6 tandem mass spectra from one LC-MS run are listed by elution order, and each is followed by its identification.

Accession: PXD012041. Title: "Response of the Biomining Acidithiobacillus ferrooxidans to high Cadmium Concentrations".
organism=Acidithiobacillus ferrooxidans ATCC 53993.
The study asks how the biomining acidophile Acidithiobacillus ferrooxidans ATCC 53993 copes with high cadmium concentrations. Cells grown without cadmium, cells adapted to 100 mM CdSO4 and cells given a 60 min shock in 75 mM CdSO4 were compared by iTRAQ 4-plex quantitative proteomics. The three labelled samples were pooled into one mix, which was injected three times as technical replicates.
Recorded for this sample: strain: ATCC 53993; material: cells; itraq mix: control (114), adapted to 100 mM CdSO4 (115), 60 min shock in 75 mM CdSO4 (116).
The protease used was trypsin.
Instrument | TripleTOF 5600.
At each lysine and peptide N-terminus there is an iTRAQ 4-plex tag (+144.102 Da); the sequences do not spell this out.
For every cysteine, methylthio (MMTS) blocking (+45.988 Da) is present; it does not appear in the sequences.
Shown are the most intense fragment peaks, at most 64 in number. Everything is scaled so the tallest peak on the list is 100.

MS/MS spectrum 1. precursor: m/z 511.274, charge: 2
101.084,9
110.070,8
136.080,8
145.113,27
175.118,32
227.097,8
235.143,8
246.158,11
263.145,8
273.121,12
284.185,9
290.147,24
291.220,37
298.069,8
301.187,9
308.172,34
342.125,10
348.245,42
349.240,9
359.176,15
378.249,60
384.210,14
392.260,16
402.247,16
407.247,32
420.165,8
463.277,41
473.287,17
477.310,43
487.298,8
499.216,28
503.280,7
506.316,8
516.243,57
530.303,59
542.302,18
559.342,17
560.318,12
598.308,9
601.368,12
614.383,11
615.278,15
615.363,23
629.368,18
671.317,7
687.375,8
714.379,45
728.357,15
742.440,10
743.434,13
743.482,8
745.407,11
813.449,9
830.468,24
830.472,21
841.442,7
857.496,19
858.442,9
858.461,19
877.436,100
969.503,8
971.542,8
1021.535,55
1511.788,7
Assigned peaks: y1 175.118; y2 290.147; y4 516.243; y6 714.379; b1 308.172; b2 407.247; b3 506.316; y2-17 273.121; y4-17 499.216
Peptide candidates: {"YVVPEDR": "99%"}
Mods: only the fixed ones
Calculated mass: 1020.5362 Da
Matched intensity: 21%

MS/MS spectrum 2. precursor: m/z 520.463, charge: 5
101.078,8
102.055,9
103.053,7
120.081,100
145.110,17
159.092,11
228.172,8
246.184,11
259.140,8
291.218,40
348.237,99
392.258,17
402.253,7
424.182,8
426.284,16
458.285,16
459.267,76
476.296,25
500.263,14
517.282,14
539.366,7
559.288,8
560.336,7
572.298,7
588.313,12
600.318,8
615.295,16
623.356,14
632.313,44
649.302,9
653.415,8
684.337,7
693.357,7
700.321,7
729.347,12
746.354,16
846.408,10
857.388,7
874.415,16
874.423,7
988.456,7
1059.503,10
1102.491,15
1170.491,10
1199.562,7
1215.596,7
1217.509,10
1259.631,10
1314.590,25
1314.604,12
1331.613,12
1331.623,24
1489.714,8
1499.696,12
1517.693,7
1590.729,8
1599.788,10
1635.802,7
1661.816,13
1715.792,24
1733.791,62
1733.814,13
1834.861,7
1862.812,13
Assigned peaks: y1 291.218; y2 348.237; y3 476.296; y4 623.356; b2 402.253; b3 517.282; b4 632.313; b5 746.354; b6 874.415; b9 1331.623; b11 1517.693; b13 1733.791; b14 1862.812; b15^2 988.456; y3-18 458.285; y3-17 459.267; b3-17 500.263; b4-17 615.295; b6-17 857.388; b8-17 1199.562; b9-17 1314.590; b11-18 1499.696; b13-18 1715.792; a11 1489.714; imm. E 102.055; imm. F 120.081; imm. W 159.092; intact tag 145.110
Peptide candidates: {"TRDDNQWRDVSTDELFQGK": "99%"}
Mods: only the fixed ones
Calculated mass: 2597.2714 Da
Matched intensity: 68%

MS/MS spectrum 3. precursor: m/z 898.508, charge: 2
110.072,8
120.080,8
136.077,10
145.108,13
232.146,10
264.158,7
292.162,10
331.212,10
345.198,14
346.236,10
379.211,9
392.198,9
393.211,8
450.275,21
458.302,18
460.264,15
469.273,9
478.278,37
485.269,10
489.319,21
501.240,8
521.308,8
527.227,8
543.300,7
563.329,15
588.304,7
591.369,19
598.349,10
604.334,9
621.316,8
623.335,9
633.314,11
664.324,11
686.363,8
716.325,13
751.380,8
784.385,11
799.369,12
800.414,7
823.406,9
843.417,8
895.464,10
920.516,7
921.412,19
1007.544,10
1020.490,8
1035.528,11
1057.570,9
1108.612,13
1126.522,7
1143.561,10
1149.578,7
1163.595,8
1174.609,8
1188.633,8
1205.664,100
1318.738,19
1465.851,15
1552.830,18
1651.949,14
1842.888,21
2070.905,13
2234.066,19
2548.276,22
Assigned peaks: y8 920.516; y9 1007.544; y10 1108.612; y11 1205.664; y12 1318.738; y14 1552.830; b2 331.212; b3 478.278; b4 591.369; y11-17 1188.633; b3-18 460.264; a3 450.275; imm. F 120.080; intact tag 145.108
Peptide candidates: {"VSFLPTSFGETVVLR": "99%"}
Mods: only the fixed ones
Calculated mass: 1795.0002 Da
Matched intensity: 36%

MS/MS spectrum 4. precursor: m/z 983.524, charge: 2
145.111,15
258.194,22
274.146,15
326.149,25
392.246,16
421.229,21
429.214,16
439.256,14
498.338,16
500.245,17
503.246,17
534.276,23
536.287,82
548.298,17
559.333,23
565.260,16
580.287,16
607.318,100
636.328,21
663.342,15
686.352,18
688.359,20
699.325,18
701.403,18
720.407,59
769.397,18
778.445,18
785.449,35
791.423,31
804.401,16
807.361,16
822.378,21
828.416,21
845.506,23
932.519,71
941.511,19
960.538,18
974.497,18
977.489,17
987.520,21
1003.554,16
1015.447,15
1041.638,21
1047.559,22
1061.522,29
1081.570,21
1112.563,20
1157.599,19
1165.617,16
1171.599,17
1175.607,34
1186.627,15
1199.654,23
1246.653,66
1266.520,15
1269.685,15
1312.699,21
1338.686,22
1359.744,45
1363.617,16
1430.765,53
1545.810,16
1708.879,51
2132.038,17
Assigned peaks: y7 785.449; y8 932.519; y9 1047.559; y10 1175.607; y11 1246.653; y12 1359.744; y13 1430.765; y14 1545.810; y15 1708.879; b1 258.194; b3 536.287; b4 607.318; b5 720.407; y10-18 1157.599; int. PELV 439.256; intact tag 145.111
Peptide candidates: {"LYDAIAQDFPELVTAR": "99%"}
Mods: only the fixed ones
Calculated mass: 1965.0329 Da
Matched intensity: 44%

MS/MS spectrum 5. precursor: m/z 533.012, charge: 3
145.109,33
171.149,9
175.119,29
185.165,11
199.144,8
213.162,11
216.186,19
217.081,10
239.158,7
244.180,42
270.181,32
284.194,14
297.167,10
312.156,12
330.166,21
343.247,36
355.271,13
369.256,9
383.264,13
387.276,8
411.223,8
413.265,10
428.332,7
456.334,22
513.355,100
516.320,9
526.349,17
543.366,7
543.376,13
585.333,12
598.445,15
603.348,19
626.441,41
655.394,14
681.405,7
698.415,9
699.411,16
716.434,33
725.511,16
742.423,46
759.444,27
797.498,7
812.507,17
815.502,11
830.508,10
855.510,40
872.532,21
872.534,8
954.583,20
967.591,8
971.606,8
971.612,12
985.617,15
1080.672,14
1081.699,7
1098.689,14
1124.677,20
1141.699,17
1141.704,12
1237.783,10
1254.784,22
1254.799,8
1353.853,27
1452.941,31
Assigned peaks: y1 175.119; y4 543.376; y6 759.444; y7 872.532; y8 971.606; y10 1141.704; y11 1254.784; y12 1353.853; b1 244.180; b2 343.247; b3 456.334; b4 513.355; b5 626.441; b6 725.511; y3-17 413.265; y4-17 526.349; y5-17 655.394; y6-17 742.423; y7-17 855.510; y8-17 954.583; y10-17 1124.677; y11-17 1237.783; a1 216.186; a3 428.332; a5 598.445; int. VL-28 185.165; int. VL 213.162; int. SE 217.081; int. VLG 270.181; int. LSE-18 312.156; int. LSE 330.166; int. VLGL 383.264; intact tag 145.109
Peptide candidates: {"VVLGLVLSEIVRR": "99%"}
Mods: only the fixed ones
Calculated mass: 1596.0208 Da
Matched intensity: 67%

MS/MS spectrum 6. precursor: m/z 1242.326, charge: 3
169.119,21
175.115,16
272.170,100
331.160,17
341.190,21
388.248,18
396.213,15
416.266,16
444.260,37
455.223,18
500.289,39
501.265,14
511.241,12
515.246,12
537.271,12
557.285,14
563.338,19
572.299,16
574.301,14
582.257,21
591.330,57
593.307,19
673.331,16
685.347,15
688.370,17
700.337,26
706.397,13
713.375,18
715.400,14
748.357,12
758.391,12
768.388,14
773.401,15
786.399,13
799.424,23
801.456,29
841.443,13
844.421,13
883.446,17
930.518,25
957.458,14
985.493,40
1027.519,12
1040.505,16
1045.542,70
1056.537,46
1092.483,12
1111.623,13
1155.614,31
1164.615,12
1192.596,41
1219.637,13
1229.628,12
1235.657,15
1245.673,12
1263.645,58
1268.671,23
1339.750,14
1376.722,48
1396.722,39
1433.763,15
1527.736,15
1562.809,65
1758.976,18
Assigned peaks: y2 272.170; y6 700.337; y7 799.424; y8 985.493; y9 1056.537; y10 1155.614; y11 1268.671; y13 1396.722; b3 444.260; b4 591.330; b5 688.370; b6 801.456; b7 930.518; b8 1045.542; b9 1192.596; b10 1263.645; b11 1376.722; b12 1433.763; b13 1562.809; y16-18^2 841.443; b8-18 1027.519; a3 416.266; a4 563.338; a9 1164.615; a10 1235.657
Peptide candidates: {"LGEFPLEDFALGEPVVPATAMGALVAWVGQQDPR": "99%"}
Mods: only the fixed ones
Calculated mass: 3723.9093 Da
Matched intensity: 59%